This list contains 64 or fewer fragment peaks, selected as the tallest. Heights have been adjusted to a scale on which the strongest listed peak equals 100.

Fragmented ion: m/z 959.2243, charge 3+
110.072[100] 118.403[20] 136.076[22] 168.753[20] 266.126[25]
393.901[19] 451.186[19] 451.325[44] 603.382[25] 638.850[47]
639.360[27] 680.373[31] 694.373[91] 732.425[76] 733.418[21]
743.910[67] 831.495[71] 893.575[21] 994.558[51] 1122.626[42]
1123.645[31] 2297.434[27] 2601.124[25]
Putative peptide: [+304.2071]-NALEVYQHQVVVANILESIK[+304.2071]
Confidence in the match: 90%
PTMs: a TMTpro tag on the N-terminus and a TMTpro tag on K20 | Formula: C118[13C]14H217N29[15N]4O37 | Theoretical neutral mass: 2874.6464 Da | Mass error: +1.6 ppm | Intensity explained: 69% | Bond coverage: 9 of 19 | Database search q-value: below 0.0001 | Taxon: Mus musculus
Ion assignments: {"Imm-H": 110.072, "Imm-Y": 136.076, "int. QH": 266.126, "y1": 451.325, "b3": 603.382, "b9^2+": 694.373, "b4": 732.425, "b10^2+": 743.910, "b5": 831.495, "y5": 893.575, "b6": 994.558, "b7": 1122.626}

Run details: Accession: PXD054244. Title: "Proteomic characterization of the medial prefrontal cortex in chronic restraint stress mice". The sample was obtained from Mus musculus. The proteins had been digested by trypsin. Measurements were performed with Orbitrap Fusion Lumos as the instrument.